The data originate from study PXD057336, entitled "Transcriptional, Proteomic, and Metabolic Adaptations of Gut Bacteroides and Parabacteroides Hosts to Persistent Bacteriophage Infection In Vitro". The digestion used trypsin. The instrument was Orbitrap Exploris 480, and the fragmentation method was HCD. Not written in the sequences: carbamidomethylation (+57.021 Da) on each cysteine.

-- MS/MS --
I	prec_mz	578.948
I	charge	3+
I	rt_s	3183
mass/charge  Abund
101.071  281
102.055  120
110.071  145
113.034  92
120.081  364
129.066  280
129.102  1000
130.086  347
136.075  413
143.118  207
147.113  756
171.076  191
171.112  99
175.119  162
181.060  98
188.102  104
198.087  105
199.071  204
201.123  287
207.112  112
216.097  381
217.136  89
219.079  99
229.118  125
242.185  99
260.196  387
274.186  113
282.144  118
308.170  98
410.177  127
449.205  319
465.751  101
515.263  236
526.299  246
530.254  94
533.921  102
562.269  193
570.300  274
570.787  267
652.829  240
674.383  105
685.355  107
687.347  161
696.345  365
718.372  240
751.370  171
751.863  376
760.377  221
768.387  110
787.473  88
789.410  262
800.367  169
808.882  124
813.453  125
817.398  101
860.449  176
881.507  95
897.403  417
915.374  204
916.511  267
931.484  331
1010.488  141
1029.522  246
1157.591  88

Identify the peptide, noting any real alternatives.
TNQSFQSEKDFYIK
How sure: confident, 99%

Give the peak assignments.
y1: 147.113
y2: 260.196
y5: 685.355
y6: 813.453
y8: 1029.522
y8²⁺: 515.263
y9: 1157.591
y10²⁺: 652.829
y11²⁺: 696.345
y12²⁺: 760.377
y13²⁺: 817.398
b2: 216.097
y1-H2O: 129.102
y1-NH3: 130.086
y2-H2O: 242.185
y9-NH3²⁺: 570.787
y12-H2O²⁺: 751.370
y12-NH3²⁺: 751.863
y13-NH3²⁺: 808.882
b2-H2O: 198.087
b2-NH3: 199.071
a2: 188.102
immonium Q: 101.071
immonium E: 102.055
immonium F: 120.081
immonium Y: 136.075

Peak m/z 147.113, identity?
m/z 147.113, ion y1, the last residue (K), charge 1+.

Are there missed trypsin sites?
1; cleavage was missed after K9.

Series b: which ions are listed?
b2.